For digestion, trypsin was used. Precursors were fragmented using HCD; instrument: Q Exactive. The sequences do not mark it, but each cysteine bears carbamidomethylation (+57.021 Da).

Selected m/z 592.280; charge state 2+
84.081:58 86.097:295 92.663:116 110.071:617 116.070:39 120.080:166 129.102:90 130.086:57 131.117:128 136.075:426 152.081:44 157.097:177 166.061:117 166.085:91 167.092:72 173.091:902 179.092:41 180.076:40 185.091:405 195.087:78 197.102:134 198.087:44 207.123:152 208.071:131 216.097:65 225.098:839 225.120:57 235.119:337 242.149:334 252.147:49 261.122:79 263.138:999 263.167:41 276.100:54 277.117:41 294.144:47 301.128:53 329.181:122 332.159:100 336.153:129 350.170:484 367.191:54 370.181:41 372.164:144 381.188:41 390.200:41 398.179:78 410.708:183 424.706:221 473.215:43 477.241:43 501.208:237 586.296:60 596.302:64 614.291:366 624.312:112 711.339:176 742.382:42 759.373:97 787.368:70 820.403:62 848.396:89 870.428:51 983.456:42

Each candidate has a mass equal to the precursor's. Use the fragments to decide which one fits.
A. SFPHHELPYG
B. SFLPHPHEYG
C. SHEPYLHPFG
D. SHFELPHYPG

It is D, SHFELPHYPG. Match counts for b and y ions: 4 for A, 0 for B, 2 for C and 10 for D.

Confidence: 99%
Annotated peaks: 173.091 y2, 336.153 y3, 473.215 y4, 225.098 b2, 372.164 b3, 501.208 b4, 614.291 b5, 711.339 b6, 848.396 b7, 424.706 b7++, 197.102 a2, 586.296 a5, 820.403 a7, 207.123 int(PH-CO), 235.119 int(PH), 261.122 int(YP), 277.117 int(FE), 301.128 int(HY), 390.200 int(FEL), 398.179 int(PHY), 477.241 int(ELPH), 86.097 immonium L/I, 110.071 immonium H, 120.080 immonium F, 136.075 immonium Y